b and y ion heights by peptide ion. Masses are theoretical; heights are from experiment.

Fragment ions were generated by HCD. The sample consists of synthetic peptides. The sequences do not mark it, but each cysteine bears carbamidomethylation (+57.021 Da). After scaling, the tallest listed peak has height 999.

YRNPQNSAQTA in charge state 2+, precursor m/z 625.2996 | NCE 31
191.10 599 y2
319.16 90 y3
320.17 160 b2
330.17 50 b5++
387.19 50 b6++
430.70 170 b7++
434.21 270 b3
466.22 160 b8++
530.25 100 b9++
531.27 20 b4
580.78 110 b10++
659.33 420 b5
773.37 410 b6
816.38 50 y8
860.40 310 b7
931.44 999 b8
1059.50 769 b9

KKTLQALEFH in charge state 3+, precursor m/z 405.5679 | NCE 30
129.10 180 b2++
156.08 999 y1
236.17 40 b4++
257.20 40 b2
273.14 70 y4++
303.15 529 y2
358.24 10 b3
432.19 360 y3
471.33 30 b4
543.80 50 y9++
545.27 280 y4
599.39 20 b5
616.31 290 y5
670.42 50 b6
912.55 10 b8

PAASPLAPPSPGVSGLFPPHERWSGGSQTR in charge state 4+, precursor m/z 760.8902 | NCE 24
169.10 42 b2
175.12 28 y1
240.13 56 b3
327.17 127 b4
424.22 14 b5
498.91 98 y13+++
537.30 70 b6
547.93 28 y14+++
605.30 14 y6
608.34 732 b7
633.65 56 y17+++
685.68 28 y19+++
692.33 28 y7
699.34 84 y12++
718.03 281 y20+++
747.86 605 y13++
779.39 42 y22+++
811.74 999 y23+++
812.75 352 b24+++
821.40 295 y14++
835.42 84 y24+++
877.94 84 y15++
889.48 141 b10
905.46 127 y26+++
906.45 281 y16++
922.46 28 b28+++
934.48 42 y27+++
949.97 253 y17++
999.50 42 y18++
1028.01 42 y19++
1034.51 28 y9
1043.55 56 b12
1076.54 113 y20++
1168.58 70 y22++
1218.63 28 b24++
1286.67 28 b15

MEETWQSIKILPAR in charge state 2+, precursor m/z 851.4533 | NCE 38
175.12 340 y1
246.16 30 y2
261.09 679 b2
343.21 719 y3
390.13 300 b3
456.29 579 y4
491.18 180 b4
513.33 40 y9++
569.38 420 y5
606.37 60 y10++
656.89 40 y11++
677.26 50 b5
697.47 639 y6
721.41 40 y12++
810.56 370 y7
892.35 20 b7
897.59 999 y8
1005.43 10 b8
1025.65 809 y9
1211.73 420 y10
1246.61 20 b10
1312.77 180 y11
1359.70 20 b11
1441.82 110 y12
1570.86 30 y13

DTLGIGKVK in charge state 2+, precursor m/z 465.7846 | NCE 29
147.11 90 y1
217.08 340 b2
246.18 60 y2
272.69 10 y5++
301.21 20 y6++
330.17 30 b3
357.75 230 y7++
374.28 20 y3
387.19 150 b4
408.27 80 y8++
431.30 300 y4
500.27 20 b5
544.38 150 y5
601.40 999 y6
714.49 410 y7
784.46 40 b8

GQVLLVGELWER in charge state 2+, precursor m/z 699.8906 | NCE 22
175.12 50 y1
186.09 360 b2
285.16 480 b3
304.16 90 y2
398.24 320 b4
490.24 160 y3
501.27 20 y8++
511.32 400 b5
557.82 30 y9++
603.32 110 y4
607.35 80 y10++
610.39 430 b6
667.41 50 b7
732.37 130 y5
789.39 999 y6
796.46 50 b8
888.46 659 y7
909.54 60 b9
1001.54 410 y8
1095.62 20 b10
1114.63 290 y9
1213.69 100 y10
1224.66 10 b11

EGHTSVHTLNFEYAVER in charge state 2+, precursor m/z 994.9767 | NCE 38
175.12 480 y1
304.16 90 y2
324.13 689 b3
403.23 40 y3
474.27 120 y4
512.21 240 b5
538.76 20 b10++
611.28 150 b6
637.33 440 y5
689.84 70 y11++
748.34 110 b7
766.37 160 y6
793.87 20 b14++
849.38 30 b8
913.44 200 y7
1027.48 460 y8
1076.51 30 b10
1140.57 549 y9
1223.58 80 b11
1241.62 759 y10
1378.68 999 y11
1477.74 200 y12
1564.78 210 y13
1665.82 90 y14